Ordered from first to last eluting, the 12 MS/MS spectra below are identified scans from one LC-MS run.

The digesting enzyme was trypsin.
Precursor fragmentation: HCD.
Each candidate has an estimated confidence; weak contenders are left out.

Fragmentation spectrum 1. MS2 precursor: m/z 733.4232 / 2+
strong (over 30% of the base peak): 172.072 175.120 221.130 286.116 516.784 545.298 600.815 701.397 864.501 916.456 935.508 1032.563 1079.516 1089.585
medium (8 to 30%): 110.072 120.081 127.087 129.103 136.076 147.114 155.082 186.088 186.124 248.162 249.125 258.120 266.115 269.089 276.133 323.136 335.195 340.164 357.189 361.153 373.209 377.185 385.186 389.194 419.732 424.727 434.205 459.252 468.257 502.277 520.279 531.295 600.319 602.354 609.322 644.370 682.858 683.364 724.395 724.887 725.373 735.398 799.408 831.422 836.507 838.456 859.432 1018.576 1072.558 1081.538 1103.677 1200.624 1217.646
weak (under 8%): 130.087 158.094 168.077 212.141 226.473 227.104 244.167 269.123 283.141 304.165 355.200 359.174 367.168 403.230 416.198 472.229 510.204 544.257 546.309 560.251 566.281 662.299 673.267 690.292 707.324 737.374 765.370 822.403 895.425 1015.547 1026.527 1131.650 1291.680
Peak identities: {"y1 +K": 147.11, "y2 +T": 248.16, "y3 +S": 335.20, "y6 +PGI": 602.35, "b8": 864.50, "b10 +PG": 1018.58, "b11 +I": 1131.65, "y1-H2O": 129.10, "y1-NH3": 130.09, "a8": 836.51}
Assignment: ITREPGPLPGISTK (0.90)
Theoretical neutral mass: 1464.8300 Da
Precursor error: +1.2 ppm
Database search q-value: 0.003
Probably mixed in: GNNVYGPNQFPEK (2+), giving b2 172.07, b3 286.12, y3 373.21, b4 385.19, y4 520.28, y7 859.43, y8 916.46, y9 1079.52

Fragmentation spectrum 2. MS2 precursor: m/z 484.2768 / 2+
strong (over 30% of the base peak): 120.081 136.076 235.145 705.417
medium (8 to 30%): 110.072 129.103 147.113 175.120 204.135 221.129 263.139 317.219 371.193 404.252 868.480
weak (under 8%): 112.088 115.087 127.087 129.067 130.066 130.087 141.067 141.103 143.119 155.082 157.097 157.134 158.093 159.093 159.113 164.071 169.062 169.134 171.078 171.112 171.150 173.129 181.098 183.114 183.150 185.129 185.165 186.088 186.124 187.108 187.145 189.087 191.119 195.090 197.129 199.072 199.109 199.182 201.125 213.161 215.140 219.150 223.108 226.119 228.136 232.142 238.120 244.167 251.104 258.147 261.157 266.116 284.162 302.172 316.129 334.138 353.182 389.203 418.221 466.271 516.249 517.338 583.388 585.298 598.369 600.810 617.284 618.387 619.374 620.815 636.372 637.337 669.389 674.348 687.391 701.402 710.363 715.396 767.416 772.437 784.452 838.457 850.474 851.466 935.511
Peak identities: {"y1 +K": 147.11, "y2 +G": 204.14, "y3 +L": 317.22, "y4 +S": 404.25, "y5 +I": 517.34, "y6 +T": 618.39, "y7 +S": 705.42, "y8 +Y": 868.48, "b2 +VY": 263.14, "y1-H2O": 129.10, "y1-NH3": 130.09, "y2-H2O": 186.12, "y2-NH3": 187.11, "y8-H2O": 850.47, "a2": 235.15, "int LG-CO": 143.12, "int ST-H2O": 171.08, "int LG": 171.11, "int IS-CO": 173.13, "int IS-H2O": 183.11, "int TI-CO": 187.15, "int ST": 189.09, "int TI-H2O": 197.13, "int IS": 201.13, "int TI": 215.14, "int YS-CO": 223.11, "int YS": 251.10, "int SLG": 258.15, "int STI-H2O": 284.16, "int STI": 302.17, "int STIS": 389.20, "immonium Y": 136.08}
Assignment: VYSTISLGK (0.99)
Theoretical neutral mass: 966.5386 Da
Precursor error: +0.5 ppm
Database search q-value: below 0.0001

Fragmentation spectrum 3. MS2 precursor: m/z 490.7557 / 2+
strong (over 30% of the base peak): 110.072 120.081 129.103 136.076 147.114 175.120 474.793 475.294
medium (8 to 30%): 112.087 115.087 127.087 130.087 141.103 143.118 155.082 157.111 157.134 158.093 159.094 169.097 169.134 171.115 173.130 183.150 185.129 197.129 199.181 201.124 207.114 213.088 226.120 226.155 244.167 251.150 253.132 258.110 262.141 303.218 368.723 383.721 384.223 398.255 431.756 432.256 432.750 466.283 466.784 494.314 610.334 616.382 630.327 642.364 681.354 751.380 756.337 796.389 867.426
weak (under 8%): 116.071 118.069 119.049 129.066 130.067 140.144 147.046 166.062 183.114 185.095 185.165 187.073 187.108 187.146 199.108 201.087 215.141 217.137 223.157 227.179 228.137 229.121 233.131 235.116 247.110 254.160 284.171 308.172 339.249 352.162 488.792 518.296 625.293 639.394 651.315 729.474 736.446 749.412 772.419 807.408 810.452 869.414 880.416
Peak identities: {"y1 +R": 175.12, "y4 +LTE": 518.30, "y5 +Y": 681.35, "y6 +D": 796.39, "y7 +A": 867.43, "b2 +LA": 185.13, "y1-H2O": 157.11, "y1-NH3": 158.09, "a2": 157.13, "immonium R-NH3": 112.09, "immonium Y": 136.08}
Assignment: LADYLTER (0.98)
Theoretical neutral mass: 979.4975 Da
Precursor error: -0.6 ppm
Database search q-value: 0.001

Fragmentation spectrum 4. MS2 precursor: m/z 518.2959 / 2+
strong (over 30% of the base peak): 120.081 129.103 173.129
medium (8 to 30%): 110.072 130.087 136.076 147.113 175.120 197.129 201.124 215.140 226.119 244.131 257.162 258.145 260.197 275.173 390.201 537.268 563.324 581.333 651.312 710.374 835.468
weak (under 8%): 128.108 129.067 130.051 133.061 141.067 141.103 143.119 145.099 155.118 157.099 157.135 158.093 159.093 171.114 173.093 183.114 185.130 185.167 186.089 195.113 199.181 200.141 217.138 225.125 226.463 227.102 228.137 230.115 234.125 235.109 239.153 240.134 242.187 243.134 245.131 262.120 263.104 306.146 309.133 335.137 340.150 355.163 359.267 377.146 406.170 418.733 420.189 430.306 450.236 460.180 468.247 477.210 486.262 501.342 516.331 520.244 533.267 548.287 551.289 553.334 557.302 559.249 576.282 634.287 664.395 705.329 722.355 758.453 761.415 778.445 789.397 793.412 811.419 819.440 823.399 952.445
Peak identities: {"y1 +K": 147.11, "y2 +L": 260.20, "y3 +V": 359.27, "y4 +A": 430.31, "y5 +A": 501.34, "y7 +NY": 778.45, "y8 +G": 835.47, "b2 +TV": 201.12, "b3 +G": 258.15, "y1-H2O": 129.10, "y1-NH3": 130.09, "y2-H2O": 242.19, "y7-NH3": 761.42, "b2-H2O": 183.11, "b3-H2O": 240.13, "b4-NH3": 355.16, "a2": 173.13, "int YAA": 306.15, "int GNY": 335.14, "int GNYA": 406.17, "int NYAA": 420.19, "immonium Y": 136.08}
Assignment: TVGNYAAVLK (0.99)
Theoretical neutral mass: 1034.5760 Da
Precursor error: +1.2 ppm
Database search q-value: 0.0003

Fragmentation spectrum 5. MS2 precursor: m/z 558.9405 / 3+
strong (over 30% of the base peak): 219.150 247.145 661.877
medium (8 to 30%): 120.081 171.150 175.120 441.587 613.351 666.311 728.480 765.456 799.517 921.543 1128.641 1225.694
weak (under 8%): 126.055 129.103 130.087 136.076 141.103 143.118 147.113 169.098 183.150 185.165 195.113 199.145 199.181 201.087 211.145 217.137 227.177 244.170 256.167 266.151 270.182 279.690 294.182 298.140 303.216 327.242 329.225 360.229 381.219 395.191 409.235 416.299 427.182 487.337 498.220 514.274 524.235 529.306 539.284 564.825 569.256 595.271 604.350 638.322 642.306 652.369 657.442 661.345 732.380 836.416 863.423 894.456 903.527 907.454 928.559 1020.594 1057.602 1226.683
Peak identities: {"y1 +R": 175.12, "y4 +QNP": 514.27, "y5 +F": 661.35, "y6 +A": 732.38, "y7 +M": 863.42, "a2": 217.14, "immonium F": 120.08}
Assignment: IMANPDVAMAFQNPR (0.90)
Theoretical neutral mass: 1673.8018 Da
Precursor error: -1.3 ppm
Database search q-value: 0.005

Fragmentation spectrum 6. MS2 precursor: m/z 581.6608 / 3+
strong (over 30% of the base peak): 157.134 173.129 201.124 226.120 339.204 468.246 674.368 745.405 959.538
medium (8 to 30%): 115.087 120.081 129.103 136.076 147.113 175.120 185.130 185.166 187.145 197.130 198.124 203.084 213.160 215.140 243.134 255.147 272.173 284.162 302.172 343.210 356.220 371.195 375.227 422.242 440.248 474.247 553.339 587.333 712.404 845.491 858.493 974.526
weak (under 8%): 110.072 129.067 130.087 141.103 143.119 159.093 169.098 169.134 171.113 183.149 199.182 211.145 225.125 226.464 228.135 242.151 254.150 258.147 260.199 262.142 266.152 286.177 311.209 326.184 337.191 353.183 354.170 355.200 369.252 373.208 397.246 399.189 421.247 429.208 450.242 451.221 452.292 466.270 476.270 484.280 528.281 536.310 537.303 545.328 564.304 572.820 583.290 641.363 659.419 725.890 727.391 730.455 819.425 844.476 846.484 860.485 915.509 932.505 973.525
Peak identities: {"y1 +K": 147.11, "y2 +D": 262.14, "y3 +L": 375.23, "y4 +T": 476.27, "y7 +NTQ": 819.43, "y8 +L": 932.51, "b2 +LV": 213.16, "b7": 712.40, "y1-H2O": 129.10, "y1-NH3": 130.09, "a2": 185.17, "immonium Y": 136.08}
Assignment: LVAPPAYVLNTQTLDK (0.90)
Theoretical neutral mass: 1741.9614 Da
Precursor error: -0.5 ppm
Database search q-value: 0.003
Probably mixed in: SITLASLMAPR (2+), giving y1 175.12, b2 201.12, y2 272.17, b3 302.17, y3 343.21, y5 587.33, y6 674.37, y7 745.41, y8 858.49, y9 959.54

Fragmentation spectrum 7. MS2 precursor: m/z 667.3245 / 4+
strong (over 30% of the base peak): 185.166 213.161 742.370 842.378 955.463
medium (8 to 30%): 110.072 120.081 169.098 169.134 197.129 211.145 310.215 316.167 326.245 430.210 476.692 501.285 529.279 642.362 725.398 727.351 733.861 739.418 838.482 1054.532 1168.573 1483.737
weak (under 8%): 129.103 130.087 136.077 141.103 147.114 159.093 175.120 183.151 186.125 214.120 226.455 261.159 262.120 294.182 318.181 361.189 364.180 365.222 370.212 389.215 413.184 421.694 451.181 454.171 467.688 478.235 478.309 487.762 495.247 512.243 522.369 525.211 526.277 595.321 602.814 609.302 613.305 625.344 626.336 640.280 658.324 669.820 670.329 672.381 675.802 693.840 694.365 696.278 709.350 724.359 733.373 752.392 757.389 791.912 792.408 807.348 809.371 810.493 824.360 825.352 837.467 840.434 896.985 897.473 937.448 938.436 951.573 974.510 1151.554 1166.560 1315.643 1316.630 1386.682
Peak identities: {"y1 +R": 175.12, "y5": 595.32, "y6 +E": 724.36, "y8 +HL": 974.51, "y8++": 487.76, "y12++": 694.37, "b8++": 476.69, "b11++ +VLD": 640.28, "b12++ +A": 675.80, "b8-H2O++": 467.69, "immonium H": 110.07, "immonium Y": 136.08}
Assignment: [Gln->pyro-Glu]-QESDRHTDVLDAITQHLEIGSYR (0.90)
Theoretical neutral mass: 2665.2732 Da
Precursor error: -1.6 ppm
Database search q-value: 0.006

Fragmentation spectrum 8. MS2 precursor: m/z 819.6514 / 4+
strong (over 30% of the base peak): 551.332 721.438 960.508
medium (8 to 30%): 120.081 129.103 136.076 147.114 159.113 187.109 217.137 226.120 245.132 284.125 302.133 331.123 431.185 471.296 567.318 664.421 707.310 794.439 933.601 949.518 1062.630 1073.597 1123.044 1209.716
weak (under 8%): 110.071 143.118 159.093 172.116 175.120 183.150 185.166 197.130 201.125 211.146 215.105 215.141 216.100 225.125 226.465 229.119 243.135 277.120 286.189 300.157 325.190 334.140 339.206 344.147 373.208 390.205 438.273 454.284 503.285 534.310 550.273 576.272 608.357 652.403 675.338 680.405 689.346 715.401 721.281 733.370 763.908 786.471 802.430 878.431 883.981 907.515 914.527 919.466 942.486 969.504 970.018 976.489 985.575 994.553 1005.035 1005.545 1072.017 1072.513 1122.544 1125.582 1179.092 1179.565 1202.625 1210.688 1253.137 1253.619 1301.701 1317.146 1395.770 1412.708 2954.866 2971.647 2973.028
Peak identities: {"y1 +K": 147.11, "y4 +PNL": 471.30, "y5 +H": 608.36, "y6 +W": 794.44, "y7 +L": 907.52, "y8 +S": 994.55, "y9 +M": 1125.58, "y12 +ESA": 1412.71, "y15++ +IDD": 878.43, "y16++ +K": 942.49, "y19++ +GSD": 1072.02, "y20++ +T": 1122.54, "y21++ +L": 1179.09, "y23++ +EF": 1317.15, "b2 +VS": 187.11, "b3 +D": 302.13, "y1-H2O": 129.10, "b3-H2O": 284.13, "a2": 159.11, "int PNL": 325.19, "int DVE": 344.15, "int LEF": 390.21, "immonium H": 110.07, "immonium F": 120.08, "immonium W": 159.09, "y19++ iso1": 1072.51, "y20++ iso1": 1123.04}
Assignment: VSDVELEFLTGSDKIDDESAMSLWHPNLK (0.99)
Theoretical neutral mass: 3274.5704 Da
Precursor error: +1.9 ppm
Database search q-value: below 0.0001

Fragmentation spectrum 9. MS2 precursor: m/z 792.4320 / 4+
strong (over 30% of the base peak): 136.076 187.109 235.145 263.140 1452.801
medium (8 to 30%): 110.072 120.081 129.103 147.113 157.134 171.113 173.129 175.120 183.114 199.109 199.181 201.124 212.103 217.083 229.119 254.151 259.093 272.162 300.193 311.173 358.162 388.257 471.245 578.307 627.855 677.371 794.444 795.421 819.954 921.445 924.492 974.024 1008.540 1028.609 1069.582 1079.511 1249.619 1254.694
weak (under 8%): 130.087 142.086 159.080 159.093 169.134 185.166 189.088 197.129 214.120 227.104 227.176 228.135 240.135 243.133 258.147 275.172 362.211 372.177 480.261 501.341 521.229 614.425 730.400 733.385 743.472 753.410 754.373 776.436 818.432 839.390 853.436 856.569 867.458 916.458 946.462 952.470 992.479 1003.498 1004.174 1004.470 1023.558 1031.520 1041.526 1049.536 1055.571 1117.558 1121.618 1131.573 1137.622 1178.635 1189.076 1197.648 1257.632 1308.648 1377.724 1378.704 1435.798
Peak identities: {"y1 +R": 175.12, "y5": 578.31, "y6 +V": 677.37, "y8 +ED": 921.45, "y9 +A": 992.48, "y10 +S": 1079.51, "y12 +GI": 1249.62, "y13 +K": 1377.72, "y14++ +K": 753.41, "y16++ +VE": 867.46, "y17++ +N": 924.49, "y18++ +V": 974.02, "y19++ +V": 1023.56, "y21++ +DL": 1137.62, "b2 +VP": 197.13, "b8": 794.44, "b10 +VD": 1008.54, "b11 +L": 1121.62, "y22-NH3++": 1178.64, "b8-H2O": 776.44, "a2": 169.13, "immonium F": 120.08}
Assignment: VPTPNVSVVDLVVNVEKKGISAEDVNAAFR (0.99)
Theoretical neutral mass: 3165.7034 Da
Precursor error: -1.4 ppm
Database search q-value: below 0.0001

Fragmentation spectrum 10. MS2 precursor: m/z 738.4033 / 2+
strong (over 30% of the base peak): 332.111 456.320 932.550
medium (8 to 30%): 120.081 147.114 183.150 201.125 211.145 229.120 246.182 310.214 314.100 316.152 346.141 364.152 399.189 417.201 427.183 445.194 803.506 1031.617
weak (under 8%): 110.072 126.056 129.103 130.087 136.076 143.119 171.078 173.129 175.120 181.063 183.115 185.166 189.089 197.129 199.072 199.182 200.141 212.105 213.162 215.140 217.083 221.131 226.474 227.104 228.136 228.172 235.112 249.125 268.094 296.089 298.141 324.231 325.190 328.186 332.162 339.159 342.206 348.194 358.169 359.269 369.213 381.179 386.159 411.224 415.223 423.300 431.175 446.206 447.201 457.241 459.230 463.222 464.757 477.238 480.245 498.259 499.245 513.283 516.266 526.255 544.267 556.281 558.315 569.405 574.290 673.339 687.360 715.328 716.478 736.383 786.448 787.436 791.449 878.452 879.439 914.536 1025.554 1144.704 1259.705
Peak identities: {"y1 +K": 147.11, "y2 +V": 246.18, "y3 +L": 359.27, "y4 +P": 456.32, "y5 +I": 569.41, "y6 +F": 716.48, "y7 +S": 803.51, "y8 +E": 932.55, "y9 +V": 1031.62, "y10 +L": 1144.70, "b2 +ES": 217.08, "b3 +D": 332.11, "b4 +L": 445.19, "b5 +V": 544.27, "y1-H2O": 129.10, "y1-NH3": 130.09, "y2-H2O": 228.17, "y8-H2O": 914.54, "b2-H2O": 199.07, "b3-H2O": 314.10, "b4-H2O": 427.18, "b5-H2O": 526.26, "a2": 189.09, "a4": 417.20, "a5": 516.27, "int IP-CO": 183.15, "int LV-CO": 185.17, "int DL-CO": 201.13, "int IP": 211.15, "int LV": 213.16, "int DL": 229.12, "int SDL-H2O": 298.14, "int PLV": 310.21, "int SDL": 316.15, "int IPL": 324.23, "int DLV": 328.19, "int LVE": 342.21, "int ESF-H2O": 346.14, "int SFI": 348.19, "int ESF": 364.15, "int SDLV": 415.22, "int IPLV": 423.30, "int VESF": 463.22, "int ESFI": 477.24, "immonium F": 120.08}
Assignment: ESDLVESFIPLVK (0.99)
Theoretical neutral mass: 1474.7919 Da
Precursor error: +0.1 ppm
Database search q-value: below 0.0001

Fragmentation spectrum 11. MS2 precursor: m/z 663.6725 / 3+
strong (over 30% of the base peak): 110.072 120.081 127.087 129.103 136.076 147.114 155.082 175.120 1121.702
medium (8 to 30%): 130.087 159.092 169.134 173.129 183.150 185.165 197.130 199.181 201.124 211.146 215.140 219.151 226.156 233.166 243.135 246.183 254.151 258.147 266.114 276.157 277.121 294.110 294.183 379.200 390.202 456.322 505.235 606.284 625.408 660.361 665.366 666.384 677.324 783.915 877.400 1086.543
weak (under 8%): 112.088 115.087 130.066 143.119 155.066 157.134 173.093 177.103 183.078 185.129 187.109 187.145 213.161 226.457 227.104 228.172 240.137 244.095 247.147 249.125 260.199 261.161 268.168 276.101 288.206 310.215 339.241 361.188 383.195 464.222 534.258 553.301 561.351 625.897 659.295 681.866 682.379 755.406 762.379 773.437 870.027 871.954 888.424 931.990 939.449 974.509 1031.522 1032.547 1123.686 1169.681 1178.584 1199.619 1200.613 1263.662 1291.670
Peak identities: {"y1 +R": 175.12, "y3 +AD": 361.19, "y5 +GS": 505.24, "y6 +T": 606.28, "y7 +A": 677.32, "b2 +SI": 201.12, "b8": 939.45, "b9 +F": 1086.54, "b10 +L": 1199.62, "y10-H2O": 1032.55, "a2": 173.13, "int LEF": 390.20, "immonium H": 110.07, "immonium R-NH3": 112.09, "immonium F": 120.08, "b10 iso1": 1200.61}
Assignment: SIDFHPLEFLLATGSADR (0.99)
Theoretical neutral mass: 1988.0003 Da
Precursor error: -2.3 ppm
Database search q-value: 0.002

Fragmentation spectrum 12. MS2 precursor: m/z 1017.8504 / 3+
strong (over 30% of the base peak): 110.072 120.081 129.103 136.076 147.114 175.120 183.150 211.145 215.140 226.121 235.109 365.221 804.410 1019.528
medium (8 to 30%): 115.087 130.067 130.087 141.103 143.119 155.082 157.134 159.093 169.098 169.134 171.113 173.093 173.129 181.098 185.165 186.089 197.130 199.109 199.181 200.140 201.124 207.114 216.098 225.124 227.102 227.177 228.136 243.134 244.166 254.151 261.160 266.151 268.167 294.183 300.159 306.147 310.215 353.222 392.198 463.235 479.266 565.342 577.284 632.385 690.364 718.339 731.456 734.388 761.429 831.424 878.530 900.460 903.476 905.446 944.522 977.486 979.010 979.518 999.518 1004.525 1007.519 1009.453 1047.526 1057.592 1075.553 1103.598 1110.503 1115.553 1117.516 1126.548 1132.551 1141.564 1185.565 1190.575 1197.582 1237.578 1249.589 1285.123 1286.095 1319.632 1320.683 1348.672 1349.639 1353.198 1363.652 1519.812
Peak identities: {"y1 +R": 175.12, "y3++ +EG": 181.10, "y6 +EID": 718.34, "y7 +I": 831.42, "y9 +LL": 1057.59, "y13": 1519.81, "y18++": 979.01, "y19++ +G": 1007.52, "y21++ +SE": 1115.55, "b2 +AY": 235.11, "a2": 207.11, "immonium H": 110.07, "immonium Y": 136.08, "y18++ iso1": 979.52}
Assignment: AYLPTLYSEGPPGADPEHVLLIEIDEGR (0.90)
Theoretical neutral mass: 3050.5237 Da
Precursor error: +1.9 ppm
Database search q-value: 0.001